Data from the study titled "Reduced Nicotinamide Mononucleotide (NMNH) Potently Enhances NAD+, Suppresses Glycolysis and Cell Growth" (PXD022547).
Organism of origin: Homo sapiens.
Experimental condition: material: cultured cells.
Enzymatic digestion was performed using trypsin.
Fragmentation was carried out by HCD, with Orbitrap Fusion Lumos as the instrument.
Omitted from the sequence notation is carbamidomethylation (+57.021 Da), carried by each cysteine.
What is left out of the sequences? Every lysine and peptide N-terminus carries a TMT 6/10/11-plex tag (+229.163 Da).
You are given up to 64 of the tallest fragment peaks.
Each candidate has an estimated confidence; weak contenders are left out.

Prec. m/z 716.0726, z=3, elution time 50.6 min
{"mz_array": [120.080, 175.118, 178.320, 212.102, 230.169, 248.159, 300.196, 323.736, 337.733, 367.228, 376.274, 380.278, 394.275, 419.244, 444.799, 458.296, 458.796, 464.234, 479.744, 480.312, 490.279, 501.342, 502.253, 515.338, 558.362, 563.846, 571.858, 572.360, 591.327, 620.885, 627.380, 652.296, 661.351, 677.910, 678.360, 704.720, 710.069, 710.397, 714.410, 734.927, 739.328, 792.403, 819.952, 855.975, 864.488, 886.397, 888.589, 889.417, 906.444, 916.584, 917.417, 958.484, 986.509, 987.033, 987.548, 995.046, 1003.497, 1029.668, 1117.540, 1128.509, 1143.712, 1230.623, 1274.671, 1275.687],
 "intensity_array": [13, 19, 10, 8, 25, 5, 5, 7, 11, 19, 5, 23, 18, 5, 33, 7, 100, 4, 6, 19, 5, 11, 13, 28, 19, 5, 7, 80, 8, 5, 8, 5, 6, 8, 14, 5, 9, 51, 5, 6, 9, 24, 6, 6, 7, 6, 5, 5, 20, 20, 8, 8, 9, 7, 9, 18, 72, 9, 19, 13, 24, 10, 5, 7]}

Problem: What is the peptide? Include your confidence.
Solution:
#1 KSLELNPNNSTAMLR (0.99)

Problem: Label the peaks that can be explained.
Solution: 175.118 (y1) | 212.102 (NP internal) | 230.169 (intact tag) | 337.733 (b2^2) | 394.275 (b3^2) | 419.244 (y3) | 458.796 (b4^2) | 490.279 (y4) | 502.253 (y9^2) | 515.338 (b5^2) | 563.846 (b6-NH3^2) | 572.360 (b6^2) | 591.327 (y5) | 620.885 (b7^2) | 677.910 (b8^2) | 678.360 (y6) | 710.069 (precursor-H2O^3) | 710.397 (precursor-NH3^3) | 734.927 (b9^2) | 792.403 (y7) | 855.975 (b12-NH3^2) | 864.488 (b12^2) | 888.589 (a4) | 889.417 (y8-NH3) | 906.444 (y8) | 916.584 (b4) | 1003.497 (y9) | 1029.668 (b5) | 1117.540 (y10) | 1143.712 (b6) | 1230.623 (y11)

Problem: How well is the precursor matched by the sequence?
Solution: The expected m/z is 716.0733, making the error -1.0 ppm.

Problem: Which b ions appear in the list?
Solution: b2, b3, b4, b5, b6, b7, b8, b9 and b12.

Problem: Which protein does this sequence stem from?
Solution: Protein SGT1 homolog (SUGT1, Q9Y2Z0), residues 70 to 84.